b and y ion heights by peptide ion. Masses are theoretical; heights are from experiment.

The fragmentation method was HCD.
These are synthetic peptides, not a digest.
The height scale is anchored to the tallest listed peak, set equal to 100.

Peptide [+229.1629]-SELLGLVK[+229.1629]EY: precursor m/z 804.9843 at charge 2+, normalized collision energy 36
mass:317.2022; intensity:26; ann:b1+
mass:446.2448; intensity:94; ann:b2+
mass:559.3289; intensity:100; ann:b3+
mass:649.9260; intensity:50; ann:b8++
mass:668.3817; intensity:73; ann:y3+
mass:672.4130; intensity:68; ann:b4+
mass:714.4473; intensity:56; ann:b9++
mass:729.4344; intensity:86; ann:b5+
mass:767.4501; intensity:44; ann:y4+
mass:842.5185; intensity:91; ann:b6+
mass:880.5341; intensity:20; ann:y5+
mass:937.5556; intensity:93; ann:y6+
mass:941.5869; intensity:67; ann:b7+
mass:1050.6396; intensity:49; ann:y7+
mass:1163.7238; intensity:30; ann:y8+
mass:1292.7664; intensity:16; ann:y9+

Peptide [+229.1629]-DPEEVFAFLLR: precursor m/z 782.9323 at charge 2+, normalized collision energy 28
mass:175.1190; intensity:24; ann:y1+
mass:288.2030; intensity:2; ann:y2+
mass:345.1971; intensity:100; ann:b1+
mass:401.2871; intensity:2; ann:y3+
mass:548.3555; intensity:2; ann:y4+
mass:571.2925; intensity:5; ann:b3+
mass:619.3926; intensity:1; ann:y5+
mass:700.3351; intensity:6; ann:b4+
mass:799.4035; intensity:5; ann:b5+
mass:865.5294; intensity:2; ann:y7+
mass:946.4719; intensity:1; ann:b6+
mass:994.5720; intensity:1; ann:y8+
mass:1017.5090; intensity:2; ann:b7+
mass:1164.5775; intensity:1; ann:b8+
mass:1220.6674; intensity:6; ann:y10+

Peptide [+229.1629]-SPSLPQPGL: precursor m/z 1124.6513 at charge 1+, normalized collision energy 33
mass:286.1761; intensity:46; ann:y3+
mass:317.2022; intensity:29; ann:b1+
mass:501.2870; intensity:39; ann:b3+
mass:511.2875; intensity:17; ann:y5+
mass:614.3711; intensity:100; ann:b4+
mass:624.3715; intensity:4; ann:y6+
mass:711.4238; intensity:8; ann:b5+
mass:808.4564; intensity:10; ann:y8+
mass:839.4824; intensity:53; ann:b6+

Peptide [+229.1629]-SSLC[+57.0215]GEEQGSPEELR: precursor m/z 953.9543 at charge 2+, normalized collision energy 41
mass:175.1190; intensity:97; ann:y1+
mass:288.2030; intensity:100; ann:y2+
mass:317.2022; intensity:56; ann:b1+
mass:404.2343; intensity:85; ann:b2+
mass:417.2456; intensity:30; ann:y3+
mass:517.3184; intensity:45; ann:b3+
mass:546.2882; intensity:3; ann:y4+
mass:643.3409; intensity:38; ann:y5+
mass:677.3490; intensity:41; ann:b4+
mass:730.3730; intensity:10; ann:y6+
mass:734.3704; intensity:28; ann:b5+
mass:787.3945; intensity:21; ann:y7+
mass:863.4130; intensity:52; ann:b6+
mass:915.4531; intensity:24; ann:y8+
mass:992.4556; intensity:32; ann:b7+
mass:1044.4956; intensity:20; ann:y9+
mass:1120.5142; intensity:15; ann:b8+
mass:1173.5382; intensity:4; ann:y10+
mass:1177.5356; intensity:12; ann:b9+
mass:1230.5597; intensity:16; ann:y11+
mass:1264.5677; intensity:8; ann:b10+
mass:1390.5903; intensity:12; ann:y12+
mass:1490.6631; intensity:2; ann:b12+
mass:1503.6744; intensity:5; ann:y13+
mass:1590.7064; intensity:5; ann:y14+
mass:1732.7897; intensity:3; ann:b14+

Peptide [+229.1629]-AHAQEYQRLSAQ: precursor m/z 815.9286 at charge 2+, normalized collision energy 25
mass:147.0764; intensity:10; ann:y1+
mass:218.1135; intensity:5; ann:y2+
mass:301.2073; intensity:58; ann:b1+
mass:305.1456; intensity:5; ann:y3+
mass:438.2662; intensity:43; ann:b2+
mass:509.3033; intensity:32; ann:b3+
mass:574.3307; intensity:13; ann:y5+
mass:607.3174; intensity:24; ann:b8++
mass:637.3619; intensity:15; ann:b4+
mass:663.8594; intensity:30; ann:b9++
mass:665.8286; intensity:51; ann:y11++
mass:702.3893; intensity:8; ann:y6+
mass:707.3754; intensity:59; ann:b10++
mass:742.8940; intensity:100; ann:b11++
mass:766.4045; intensity:31; ann:b5+
mass:865.4526; intensity:39; ann:y7+
mass:929.4678; intensity:10; ann:b6+
mass:994.4952; intensity:13; ann:y8+
mass:1122.5538; intensity:29; ann:y9+
mass:1193.5909; intensity:37; ann:y10+
mass:1330.6498; intensity:38; ann:y11+

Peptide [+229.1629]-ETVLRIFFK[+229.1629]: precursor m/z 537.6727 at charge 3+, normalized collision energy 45
mass:359.2128; intensity:36; ann:b1+
mass:376.2757; intensity:60; ann:y1+
mass:414.7607; intensity:23; ann:b5++
mass:460.2605; intensity:78; ann:b2+
mass:470.3025; intensity:5; ann:y5++
mass:523.3442; intensity:71; ann:y2+
mass:526.8445; intensity:3; ann:y6++
mass:544.8369; intensity:5; ann:b7++
mass:559.3289; intensity:100; ann:b3+
mass:576.3787; intensity:5; ann:y7++
mass:618.3711; intensity:3; ann:b8++
mass:626.9026; intensity:12; ann:y8++
mass:670.4125; intensity:62; ann:y3+
mass:672.4130; intensity:38; ann:b4+
mass:783.4966; intensity:38; ann:y4+
mass:828.5141; intensity:1; ann:b5+
mass:939.5977; intensity:1; ann:y5+
mass:1235.7350; intensity:2; ann:b8+